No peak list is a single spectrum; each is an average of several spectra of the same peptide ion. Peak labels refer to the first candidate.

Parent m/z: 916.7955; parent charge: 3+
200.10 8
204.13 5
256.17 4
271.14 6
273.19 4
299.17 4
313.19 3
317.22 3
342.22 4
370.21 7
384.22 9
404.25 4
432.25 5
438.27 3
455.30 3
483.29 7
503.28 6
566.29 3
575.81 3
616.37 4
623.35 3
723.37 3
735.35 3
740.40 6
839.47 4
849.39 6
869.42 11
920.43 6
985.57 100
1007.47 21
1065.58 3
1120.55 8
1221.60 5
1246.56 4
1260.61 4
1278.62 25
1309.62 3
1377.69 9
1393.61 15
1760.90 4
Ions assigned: 204.13: y2+ | 256.17: internal AIA | 299.17: internal AQV | 313.19: internal IAQ | 384.22: internal AIAQ | 404.25: y4+ | 735.35: y7+ | 849.39: y8+ | 920.43: y9+ | 1007.47: y10+ | 1120.55: y11+ | 1221.60: y12+ | 1260.61: y13-H2O+ | 1278.62: y13+ | 1377.69: y14+ | 1760.90: y18+
Putative peptide: ALSVPCSDSKAIAQVGTISANSDETVGK
Chance of being right: 90%
Competing matches: none found
Mods: none
Bond coverage: 11 of 27
Taxon: Escherichia coli

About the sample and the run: The sample was taken from Escherichia coli. Precursors were fragmented using HCD.